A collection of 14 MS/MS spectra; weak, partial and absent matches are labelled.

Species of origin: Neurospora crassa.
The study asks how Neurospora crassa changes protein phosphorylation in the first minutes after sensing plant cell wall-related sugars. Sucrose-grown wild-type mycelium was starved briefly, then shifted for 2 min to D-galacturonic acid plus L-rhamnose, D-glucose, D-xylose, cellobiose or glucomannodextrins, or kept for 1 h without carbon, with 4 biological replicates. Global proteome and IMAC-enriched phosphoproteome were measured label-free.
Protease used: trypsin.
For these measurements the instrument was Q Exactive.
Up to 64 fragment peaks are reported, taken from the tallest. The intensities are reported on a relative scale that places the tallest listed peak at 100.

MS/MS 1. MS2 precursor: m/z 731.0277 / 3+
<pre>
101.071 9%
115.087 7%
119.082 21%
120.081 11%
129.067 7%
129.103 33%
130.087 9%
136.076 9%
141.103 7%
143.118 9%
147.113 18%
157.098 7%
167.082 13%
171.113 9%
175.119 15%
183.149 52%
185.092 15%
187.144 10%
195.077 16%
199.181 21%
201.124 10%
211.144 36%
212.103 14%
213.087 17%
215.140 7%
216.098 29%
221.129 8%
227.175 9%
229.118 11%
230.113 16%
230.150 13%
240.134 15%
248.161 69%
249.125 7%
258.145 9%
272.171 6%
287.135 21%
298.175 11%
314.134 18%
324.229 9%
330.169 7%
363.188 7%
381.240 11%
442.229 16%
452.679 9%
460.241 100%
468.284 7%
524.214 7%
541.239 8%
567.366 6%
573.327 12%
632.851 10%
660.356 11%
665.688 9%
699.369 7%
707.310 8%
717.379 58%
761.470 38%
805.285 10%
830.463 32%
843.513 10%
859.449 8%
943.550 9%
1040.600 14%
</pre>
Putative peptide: TNAANS[Phospho]PSVAASPLLGSLPDTK
Chance of being right: 55%
Could also be: TNAANSPSVAAS[Phospho]PLLGSLPDTK (prob. 35%); TNAANSPS[Phospho]VAASPLLGSLPDTK (prob. 5%)
Ion assignments, taking the likeliest candidate:
* 129.103 = y1-18
* 130.087 = y1-17
* 143.118 = internal VA-28
* 147.113 = y1
* 157.098 = internal PS-28
* 167.082 = internal PS-18
* 171.113 = internal VA
* 183.149 = internal PL-28
* 185.092 = internal PS
* 199.181 = internal LL-28
* 201.124 = internal SL
* 211.144 = internal PL
* 212.103 = internal AAS-18
* 213.087 = internal PD
* 216.098 = b2
* 227.175 = internal LL
* 230.113 = internal AAS
* 230.150 = y2-18
* 240.134 = internal SVA-18
* 248.161 = y2
* 258.145 = internal SVA
* 287.135 = b3
* 298.175 = internal SPL
* 314.134 = internal PDT
* 324.229 = internal PLL
* 363.188 = y3
* 442.229 = y4-18
* 460.241 = y4
* 468.284 = internal PLLGS
* 541.239 = b6-98
* 573.327 = y5
* 660.356 = y6
* 699.369 = y7-18
* 717.379 = y7
* 805.285 = b8-18
* 830.463 = y8
* 943.550 = y9
* 1040.600 = y10

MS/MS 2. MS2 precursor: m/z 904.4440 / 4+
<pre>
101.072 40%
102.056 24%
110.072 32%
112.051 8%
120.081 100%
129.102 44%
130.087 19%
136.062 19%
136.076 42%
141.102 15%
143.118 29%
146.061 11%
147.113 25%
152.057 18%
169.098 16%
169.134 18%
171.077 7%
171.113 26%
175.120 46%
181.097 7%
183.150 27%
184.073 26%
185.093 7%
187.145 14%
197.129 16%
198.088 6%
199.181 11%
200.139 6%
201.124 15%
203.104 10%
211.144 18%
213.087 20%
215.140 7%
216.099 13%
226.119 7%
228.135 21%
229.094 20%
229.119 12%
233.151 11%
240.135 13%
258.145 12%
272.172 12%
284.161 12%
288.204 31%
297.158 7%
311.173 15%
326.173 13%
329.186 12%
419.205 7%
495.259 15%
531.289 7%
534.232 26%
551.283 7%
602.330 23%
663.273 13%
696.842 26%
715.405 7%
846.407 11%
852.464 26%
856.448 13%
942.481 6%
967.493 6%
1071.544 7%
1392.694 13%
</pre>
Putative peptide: GLINNYS[Phospho]TLNTNAPIRTPMAPAQEDHIANEIR
Chance of being right: 30%
Could also be: GLINNYSTLNTNAPIRT[Phospho]PMAPAQEDHIANEIR (prob. 20%); GLINNYST[Phospho]LNTNAPIRTPMAPAQEDHIANEIR (prob. 20%); GLINNYSTLNT[Phospho]NAPIRTPMAPAQEDHIANEIR (prob. 10%)
Ion assignments, taking the likeliest candidate:
* 101.072 = imm(Q)
* 102.056 = imm(E)
* 110.072 = imm(H)
* 136.076 = imm(Y)
* 143.118 = a2
* 171.113 = b2
* 175.120 = y1
* 240.135 = internal APA
* 288.204 = y2
* 297.158 = internal PAQ
* 495.259 = b5-17
* 531.289 = y4
* 602.330 = y5
* 696.842 = y12(2+)
* 715.405 = y6
* 846.407 = y15(2+)
* 852.464 = y7
* 967.493 = y8
* 1071.544 = y19-17(2+)
* 1392.694 = y12

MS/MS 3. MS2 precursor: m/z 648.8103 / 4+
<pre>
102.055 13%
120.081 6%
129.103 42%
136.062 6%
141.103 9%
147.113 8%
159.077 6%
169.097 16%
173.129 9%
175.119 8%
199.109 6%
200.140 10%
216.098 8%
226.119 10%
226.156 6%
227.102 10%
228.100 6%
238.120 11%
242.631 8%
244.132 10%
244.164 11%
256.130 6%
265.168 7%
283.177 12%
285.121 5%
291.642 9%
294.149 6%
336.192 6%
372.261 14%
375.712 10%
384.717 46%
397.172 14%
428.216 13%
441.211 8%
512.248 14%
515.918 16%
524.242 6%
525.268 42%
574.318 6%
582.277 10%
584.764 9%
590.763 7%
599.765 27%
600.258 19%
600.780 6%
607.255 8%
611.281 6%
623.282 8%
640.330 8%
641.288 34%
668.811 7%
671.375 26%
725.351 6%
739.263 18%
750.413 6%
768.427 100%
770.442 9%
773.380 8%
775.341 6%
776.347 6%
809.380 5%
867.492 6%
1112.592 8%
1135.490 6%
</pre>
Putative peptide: DKAGS[Phospho]AEPASANTSISSAVPPSDKPK
Chance of being right: 98%
Ion assignments:
* 102.055 = imm(E)
* 129.103 = y1-18
* 141.103 = internal PA-28
* 147.113 = y1
* 159.077 = internal AS
* 169.097 = internal PA
* 200.140 = internal KA
* 216.098 = internal NT
* 226.119 = b2-18
* 226.156 = y2-18
* 227.102 = b2-17
* 238.120 = internal PAS-18
* 244.132 = b2
* 244.164 = y2
* 256.130 = internal PAS
* 336.192 = y6(2+)
* 372.261 = y3
* 375.712 = y7-18(2+)
* 384.717 = y7(2+)
* 397.172 = internal PPSD
* 428.216 = internal PSDK
* 441.211 = b5-98
* 512.248 = b6-98
* 525.268 = internal PPSDK
* 574.318 = y5
* 641.288 = b7-98
* 671.375 = y6
* 739.263 = b7
* 750.413 = y7-18
* 768.427 = y7
* 775.341 = b16-18(2+)
* 809.380 = b9-98
* 867.492 = y8
* 1112.592 = y11

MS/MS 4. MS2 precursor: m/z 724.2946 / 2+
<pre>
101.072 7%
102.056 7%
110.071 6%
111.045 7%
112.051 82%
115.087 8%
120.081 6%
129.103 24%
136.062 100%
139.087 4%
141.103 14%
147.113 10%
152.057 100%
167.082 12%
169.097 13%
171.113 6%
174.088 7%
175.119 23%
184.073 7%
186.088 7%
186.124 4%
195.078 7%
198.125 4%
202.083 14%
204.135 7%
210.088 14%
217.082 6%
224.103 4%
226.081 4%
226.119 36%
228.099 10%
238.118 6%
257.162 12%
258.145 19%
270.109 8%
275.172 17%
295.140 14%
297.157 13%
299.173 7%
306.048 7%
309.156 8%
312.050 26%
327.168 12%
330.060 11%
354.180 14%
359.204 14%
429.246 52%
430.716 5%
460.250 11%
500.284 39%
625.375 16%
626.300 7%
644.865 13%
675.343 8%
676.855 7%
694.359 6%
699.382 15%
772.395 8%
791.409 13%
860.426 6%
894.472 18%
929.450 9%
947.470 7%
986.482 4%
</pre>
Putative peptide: NSNSSS[Phospho]PSFTPSR
Chance of being right: 80%
Could also be: NSNSS[Phospho]SPSFTPSR (prob. 5%)
Ion assignments, taking the likeliest candidate:
* 120.081 = imm(F)
* 174.088 = a2
* 175.119 = y1
* 184.073 = b2-18
* 202.083 = b2
* 359.204 = y3
* 430.716 = y8-98(2+)
* 460.250 = y4
* 694.359 = y6
* 791.409 = y7
* 860.426 = y8-98
* 947.470 = y9-98

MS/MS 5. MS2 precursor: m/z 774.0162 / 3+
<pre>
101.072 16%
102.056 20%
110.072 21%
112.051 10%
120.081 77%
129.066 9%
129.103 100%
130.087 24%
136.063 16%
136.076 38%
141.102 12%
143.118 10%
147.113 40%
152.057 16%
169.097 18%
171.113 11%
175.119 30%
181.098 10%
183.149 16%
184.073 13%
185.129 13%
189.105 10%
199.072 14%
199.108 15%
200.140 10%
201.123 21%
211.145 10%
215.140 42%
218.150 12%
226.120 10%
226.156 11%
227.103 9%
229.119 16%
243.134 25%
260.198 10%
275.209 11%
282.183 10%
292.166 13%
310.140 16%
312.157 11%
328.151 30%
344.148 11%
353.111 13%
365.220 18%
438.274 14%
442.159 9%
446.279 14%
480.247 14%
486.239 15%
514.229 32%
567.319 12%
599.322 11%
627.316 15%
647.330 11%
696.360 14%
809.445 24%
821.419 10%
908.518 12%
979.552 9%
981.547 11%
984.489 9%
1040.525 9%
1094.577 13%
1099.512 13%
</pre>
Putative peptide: KPEAKEES[Phospho]EIDYNNLDFAK
Chance of being right: 90%
Ion assignments:
* 102.056 = imm(E)
* 120.081 = imm(F)
* 129.103 = y1-18
* 130.087 = y1-17
* 136.076 = imm(Y)
* 147.113 = y1
* 169.097 = b3-18(2+)
* 200.140 = y2-18
* 201.123 = y2-17
* 218.150 = y2
* 226.156 = b2
* 365.220 = y3
* 480.247 = y4
* 821.419 = y7
* 984.489 = y8
* 1099.512 = y9

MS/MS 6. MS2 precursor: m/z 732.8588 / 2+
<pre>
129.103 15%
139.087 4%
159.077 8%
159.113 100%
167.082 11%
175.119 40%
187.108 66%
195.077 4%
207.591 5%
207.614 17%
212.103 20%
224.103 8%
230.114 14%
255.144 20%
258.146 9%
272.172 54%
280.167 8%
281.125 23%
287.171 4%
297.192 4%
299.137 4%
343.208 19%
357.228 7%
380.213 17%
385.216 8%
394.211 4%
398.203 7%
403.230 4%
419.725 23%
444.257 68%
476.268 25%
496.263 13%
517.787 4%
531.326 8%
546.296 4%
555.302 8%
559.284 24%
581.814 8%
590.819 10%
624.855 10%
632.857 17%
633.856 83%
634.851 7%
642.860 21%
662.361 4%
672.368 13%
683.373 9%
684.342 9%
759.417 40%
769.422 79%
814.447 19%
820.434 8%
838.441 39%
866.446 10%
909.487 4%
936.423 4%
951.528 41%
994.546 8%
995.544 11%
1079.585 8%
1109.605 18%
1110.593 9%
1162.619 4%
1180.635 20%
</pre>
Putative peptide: SVAGTLS[Phospho]PIDTAPR
Chance of being right: 99%
Ion assignments:
* 159.077 = internal GT
* 159.113 = a2
* 175.119 = y1
* 187.108 = b2
* 212.103 = internal AGT-18
* 230.114 = internal AGT
* 255.144 = y2-17
* 258.146 = b3
* 272.172 = y2
* 343.208 = y3
* 385.216 = y7(2+)
* 398.203 = b5-18
* 419.725 = y8-98(2+)
* 444.257 = y4
* 476.268 = y9-98(2+)
* 555.302 = y11-98(2+)
* 559.284 = y5
* 590.819 = y12-98(2+)
* 672.368 = y6
* 769.422 = y7
* 838.441 = y8-98
* 936.423 = y8
* 951.528 = y9-98
* 1109.605 = y11-98
* 1180.635 = y12-98

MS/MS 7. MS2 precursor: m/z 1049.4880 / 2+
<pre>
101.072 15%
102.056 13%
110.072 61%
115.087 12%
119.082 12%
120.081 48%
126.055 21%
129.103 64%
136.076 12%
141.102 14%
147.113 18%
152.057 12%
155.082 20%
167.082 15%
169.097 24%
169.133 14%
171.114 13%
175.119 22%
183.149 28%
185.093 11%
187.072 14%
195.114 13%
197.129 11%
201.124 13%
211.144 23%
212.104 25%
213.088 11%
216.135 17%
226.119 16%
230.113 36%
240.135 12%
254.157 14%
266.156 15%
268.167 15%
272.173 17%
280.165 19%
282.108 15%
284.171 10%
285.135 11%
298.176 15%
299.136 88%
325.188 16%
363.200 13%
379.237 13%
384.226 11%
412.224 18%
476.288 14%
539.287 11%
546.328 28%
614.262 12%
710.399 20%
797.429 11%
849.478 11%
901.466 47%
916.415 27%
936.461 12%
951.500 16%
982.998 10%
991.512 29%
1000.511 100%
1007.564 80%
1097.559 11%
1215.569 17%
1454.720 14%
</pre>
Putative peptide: RPAEEAFDAVEGLS[Phospho]PSSKK
Chance of being right: 85%
Ion assignments:
* 102.056 = imm(E)
* 120.081 = imm(F)
* 129.103 = y1-18
* 147.113 = y1
* 254.157 = b2
* 546.328 = y5
* 916.415 = b8
* 1000.511 = precursor-98(2+)
* 1215.569 = b11

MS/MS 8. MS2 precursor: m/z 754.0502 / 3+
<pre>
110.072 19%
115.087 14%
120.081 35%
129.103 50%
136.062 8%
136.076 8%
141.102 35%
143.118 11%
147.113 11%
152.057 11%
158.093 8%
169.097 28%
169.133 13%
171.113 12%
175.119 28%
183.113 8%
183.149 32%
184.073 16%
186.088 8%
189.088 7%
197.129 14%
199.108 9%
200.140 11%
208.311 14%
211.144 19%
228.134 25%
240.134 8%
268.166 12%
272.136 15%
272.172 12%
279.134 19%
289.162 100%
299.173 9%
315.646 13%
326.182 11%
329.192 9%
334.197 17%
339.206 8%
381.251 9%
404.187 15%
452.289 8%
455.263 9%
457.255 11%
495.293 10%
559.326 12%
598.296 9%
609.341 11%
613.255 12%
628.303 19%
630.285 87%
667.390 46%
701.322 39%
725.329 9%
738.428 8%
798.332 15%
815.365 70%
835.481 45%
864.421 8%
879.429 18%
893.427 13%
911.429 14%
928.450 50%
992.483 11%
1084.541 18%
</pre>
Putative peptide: TSS[Phospho]QKLPLGLAGVLNAPEDNR
Chance of being right: 80%
Could also be: TS[Phospho]SQKLPLGLAGVLNAPEDNR (prob. 10%); T[Phospho]SSQKLPLGLAGVLNAPEDNR (prob. 5%)
Ion assignments, taking the likeliest candidate:
* 141.102 = internal AP-28
* 143.118 = internal LG-28
* 158.093 = y1-17
* 169.097 = internal AP
* 171.113 = internal LG
* 175.119 = y1
* 183.149 = internal LP-28
* 186.088 = internal NA
* 189.088 = b2
* 200.140 = internal LN-28
* 211.144 = internal LP
* 228.134 = internal LN
* 268.166 = internal PLG
* 272.136 = y2-17
* 289.162 = y2
* 299.173 = internal LNA
* 315.646 = y5(2+)
* 381.251 = internal LPLG
* 404.187 = y3
* 452.289 = internal PLGLA
* 613.255 = y5-17
* 630.285 = y5
* 701.322 = y6
* 725.329 = b6
* 798.332 = y7-17
* 815.365 = y7
* 911.429 = y8-17
* 928.450 = y8
* 992.483 = b9
* 1084.541 = y10

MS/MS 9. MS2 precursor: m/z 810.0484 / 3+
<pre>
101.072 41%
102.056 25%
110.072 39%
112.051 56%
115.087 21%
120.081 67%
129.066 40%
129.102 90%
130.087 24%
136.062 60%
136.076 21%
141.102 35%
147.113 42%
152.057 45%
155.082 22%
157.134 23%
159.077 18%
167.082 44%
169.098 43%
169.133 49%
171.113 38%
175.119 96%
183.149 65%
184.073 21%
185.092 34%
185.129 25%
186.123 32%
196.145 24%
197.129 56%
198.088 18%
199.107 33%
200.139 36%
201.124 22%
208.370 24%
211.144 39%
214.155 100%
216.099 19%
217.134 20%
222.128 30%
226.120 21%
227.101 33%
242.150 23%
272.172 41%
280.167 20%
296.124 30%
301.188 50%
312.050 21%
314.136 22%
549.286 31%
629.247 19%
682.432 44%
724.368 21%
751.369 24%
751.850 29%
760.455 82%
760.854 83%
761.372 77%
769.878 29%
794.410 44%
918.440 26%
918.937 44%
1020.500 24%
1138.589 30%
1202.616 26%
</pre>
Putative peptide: QIPTDSSQSAILS[Phospho]PESTMGTGLK
Chance of being right: 45%
Ion assignments:
* 101.072 = a1
* 102.056 = imm(E)
* 129.102 = y1-18
* 130.087 = y1-17
* 147.113 = y1
* 201.124 = y4-17(2+)
* 214.155 = a2
* 242.150 = b2
* 794.410 = y8
* 1020.500 = y10
* 1202.616 = y12-98

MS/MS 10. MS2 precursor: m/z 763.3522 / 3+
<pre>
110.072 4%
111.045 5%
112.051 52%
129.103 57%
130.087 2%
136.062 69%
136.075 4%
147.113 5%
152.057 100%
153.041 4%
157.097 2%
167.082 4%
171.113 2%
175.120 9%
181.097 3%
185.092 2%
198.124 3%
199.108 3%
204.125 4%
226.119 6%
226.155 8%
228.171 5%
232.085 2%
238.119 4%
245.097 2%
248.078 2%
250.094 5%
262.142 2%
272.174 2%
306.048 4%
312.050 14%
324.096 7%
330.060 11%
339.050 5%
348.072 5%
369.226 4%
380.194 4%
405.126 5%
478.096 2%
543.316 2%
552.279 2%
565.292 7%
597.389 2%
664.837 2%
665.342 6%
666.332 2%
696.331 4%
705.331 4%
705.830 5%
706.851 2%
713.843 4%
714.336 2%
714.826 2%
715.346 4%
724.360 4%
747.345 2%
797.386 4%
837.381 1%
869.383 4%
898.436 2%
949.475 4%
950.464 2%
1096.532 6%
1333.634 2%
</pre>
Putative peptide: VKPKPM[Oxidation]C[Carbamidomethyl]PAS[Phospho]PTTTMSTTTR
Chance of being right: 90%
Ion assignments:
* 175.120 = y1
* 228.171 = b2
* 565.292 = y5
* 696.331 = y6
* 747.345 = y14-98(2+)
* 797.386 = y7
* 869.383 = y16-98(2+)
* 898.436 = y8
* 1096.532 = y10
* 1333.634 = y13-98

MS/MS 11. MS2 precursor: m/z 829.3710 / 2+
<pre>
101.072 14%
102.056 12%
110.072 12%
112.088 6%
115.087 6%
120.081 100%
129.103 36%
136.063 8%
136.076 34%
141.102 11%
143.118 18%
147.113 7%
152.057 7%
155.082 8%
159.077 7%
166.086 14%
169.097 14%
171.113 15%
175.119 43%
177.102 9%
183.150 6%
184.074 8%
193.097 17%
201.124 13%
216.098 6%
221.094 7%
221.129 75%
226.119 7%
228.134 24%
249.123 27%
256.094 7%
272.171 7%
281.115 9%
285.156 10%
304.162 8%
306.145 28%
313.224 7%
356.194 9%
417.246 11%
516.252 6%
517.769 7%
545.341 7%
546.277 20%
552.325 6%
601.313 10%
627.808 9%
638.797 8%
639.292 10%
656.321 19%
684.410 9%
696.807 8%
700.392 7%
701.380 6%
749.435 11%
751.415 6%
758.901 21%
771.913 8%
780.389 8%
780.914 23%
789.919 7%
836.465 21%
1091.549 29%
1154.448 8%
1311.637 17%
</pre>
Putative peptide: TFGYGS[Phospho]ESGFKLER
Chance of being right: 90%
Ion assignments:
* 102.056 = imm(E)
* 112.088 = imm(R-17)
* 120.081 = imm(F)
* 136.076 = imm(Y)
* 175.119 = y1
* 193.097 = internal GY-28
* 221.094 = internal GY
* 221.129 = a2
* 249.123 = b2
* 304.162 = y2
* 306.145 = b3
* 417.246 = y3
* 517.769 = y9-98(2+)
* 545.341 = y4
* 546.277 = y10-98(2+)
* 627.808 = y11-98(2+)
* 656.321 = y12-98(2+)
* 749.435 = y6
* 836.465 = y7
* 1091.549 = y10-98
* 1311.637 = y12-98

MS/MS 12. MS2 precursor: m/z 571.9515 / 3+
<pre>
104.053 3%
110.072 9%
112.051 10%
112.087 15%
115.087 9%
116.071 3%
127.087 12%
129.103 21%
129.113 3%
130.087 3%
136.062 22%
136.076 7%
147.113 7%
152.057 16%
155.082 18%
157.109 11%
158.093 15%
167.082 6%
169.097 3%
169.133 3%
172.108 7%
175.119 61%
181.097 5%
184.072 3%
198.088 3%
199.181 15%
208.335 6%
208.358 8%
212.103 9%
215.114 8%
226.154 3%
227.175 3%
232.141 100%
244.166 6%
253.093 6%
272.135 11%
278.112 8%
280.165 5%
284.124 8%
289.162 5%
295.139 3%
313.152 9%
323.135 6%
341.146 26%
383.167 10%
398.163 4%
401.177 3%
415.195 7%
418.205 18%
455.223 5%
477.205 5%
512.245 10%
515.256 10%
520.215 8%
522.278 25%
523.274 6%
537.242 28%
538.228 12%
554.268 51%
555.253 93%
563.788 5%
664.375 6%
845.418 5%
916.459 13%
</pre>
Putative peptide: KPVGTPST[Phospho]AMPPPPTR
Chance of being right: 20%
Could also be: KPVGT[Phospho]PSTAMPPPPTR (prob. 15%); KPVGTPS[Phospho]TAMPPPPTR (prob. 10%)
Ion assignments, taking the likeliest candidate:
* 104.053 = imm(M)
* 112.087 = imm(R-17)
* 129.113 = imm(R)
* 157.109 = y1-18
* 158.093 = y1-17
* 175.119 = y1
* 226.154 = b2
* 664.375 = y6

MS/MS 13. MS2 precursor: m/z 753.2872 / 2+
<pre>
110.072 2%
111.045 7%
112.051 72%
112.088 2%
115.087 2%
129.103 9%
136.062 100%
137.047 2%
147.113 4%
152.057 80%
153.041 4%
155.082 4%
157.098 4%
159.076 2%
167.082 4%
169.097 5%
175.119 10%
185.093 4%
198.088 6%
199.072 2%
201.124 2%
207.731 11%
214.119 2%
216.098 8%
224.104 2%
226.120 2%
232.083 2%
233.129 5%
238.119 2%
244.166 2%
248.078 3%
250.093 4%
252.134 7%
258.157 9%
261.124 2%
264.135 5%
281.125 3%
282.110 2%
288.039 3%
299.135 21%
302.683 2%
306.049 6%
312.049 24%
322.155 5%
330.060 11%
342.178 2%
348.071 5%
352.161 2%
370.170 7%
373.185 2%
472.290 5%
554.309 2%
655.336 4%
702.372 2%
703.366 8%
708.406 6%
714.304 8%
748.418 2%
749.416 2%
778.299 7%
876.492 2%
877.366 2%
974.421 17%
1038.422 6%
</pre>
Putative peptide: TNT[Phospho]APYPEDDM[Oxidation]R
Chance of being right: 90%
Ion assignments:
* 112.088 = imm(R-17)
* 175.119 = y1
* 198.088 = b2-18
* 199.072 = b2-17
* 216.098 = b2
* 258.157 = y2-64
* 299.135 = b3-98
* 322.155 = y2
* 370.170 = b4-98
* 373.185 = y3-64
* 714.304 = y6-64
* 778.299 = y6
* 877.366 = y7-64
* 974.421 = y8-64
* 1038.422 = y8

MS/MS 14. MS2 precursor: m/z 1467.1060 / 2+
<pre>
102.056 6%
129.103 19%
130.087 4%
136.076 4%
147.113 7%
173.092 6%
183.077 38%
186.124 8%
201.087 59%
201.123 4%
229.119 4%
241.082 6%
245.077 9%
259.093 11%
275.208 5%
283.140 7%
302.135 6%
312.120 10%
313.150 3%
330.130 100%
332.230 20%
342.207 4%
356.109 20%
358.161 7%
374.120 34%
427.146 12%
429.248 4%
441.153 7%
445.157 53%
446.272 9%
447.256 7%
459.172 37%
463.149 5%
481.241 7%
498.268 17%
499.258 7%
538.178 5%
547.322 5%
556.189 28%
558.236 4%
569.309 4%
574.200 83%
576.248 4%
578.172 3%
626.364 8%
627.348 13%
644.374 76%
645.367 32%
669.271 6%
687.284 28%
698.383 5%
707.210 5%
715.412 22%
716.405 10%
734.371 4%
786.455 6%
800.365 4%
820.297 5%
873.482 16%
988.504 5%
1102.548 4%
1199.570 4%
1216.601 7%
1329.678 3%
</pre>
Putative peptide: [Acetyl]-SAEEDLIDYS[Phospho]DDELNNDSAAPTNGKK
Chance of being right: 50%
Could also be: [Acetyl]-SAEEDLIDY[Phospho]SDDELNNDSAAPTNGKK (prob. 35%)
Ion assignments, taking the likeliest candidate:
* 102.056 = a1
* 129.103 = y1-18
* 130.087 = y1-17
* 136.076 = imm(Y)
* 147.113 = y1
* 173.092 = a2
* 183.077 = b2-18
* 186.124 = internal GK
* 201.087 = b2
* 201.123 = internal DL-28
* 229.119 = internal DL
* 241.082 = internal EE-18
* 245.077 = internal ED
* 259.093 = internal EE
* 275.208 = y2
* 302.135 = a3
* 312.120 = b3-18
* 313.150 = internal PTN
* 330.130 = b3
* 332.230 = y3
* 356.109 = internal EED-18
* 358.161 = internal EDL
* 374.120 = internal EED
* 429.248 = y4-17
* 445.157 = internal AEED
* 446.272 = y4
* 459.172 = b4
* 498.268 = internal PTNGK
* 547.322 = y5
* 556.189 = b5-18
* 574.200 = b5
* 626.364 = y6-18
* 627.348 = y6-17
* 644.374 = y6
* 669.271 = b6-18
* 687.284 = b6
* 698.383 = y7-17
* 715.412 = y7
* 786.455 = y8
* 800.365 = b7
* 873.482 = y9
* 988.504 = y10
* 1102.548 = y11
* 1199.570 = y12-17
* 1216.601 = y12
* 1329.678 = y13